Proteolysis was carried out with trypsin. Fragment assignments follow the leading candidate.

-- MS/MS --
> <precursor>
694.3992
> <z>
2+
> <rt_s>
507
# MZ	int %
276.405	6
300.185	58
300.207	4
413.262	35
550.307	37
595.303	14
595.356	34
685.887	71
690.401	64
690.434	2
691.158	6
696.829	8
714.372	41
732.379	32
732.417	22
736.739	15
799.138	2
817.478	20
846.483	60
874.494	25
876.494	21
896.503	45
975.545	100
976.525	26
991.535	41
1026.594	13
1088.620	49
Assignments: y5+ (595.356), y6+ (732.417), y8+ (874.494), y9+ (975.545), y10+ (1088.620), b3+ (413.262), precursor-NH3++ (685.887)
Peptide call: WILTAAHTIHPK [very likely]
Mods: none | Monoisotopic mass: 1386.7772 Da | Precursor error: +4.8 ppm | Explained intensity: 40% | Cleavages seen: 5 of 11 | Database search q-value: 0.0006 | Order taken from the database: W1-I2, T8-K12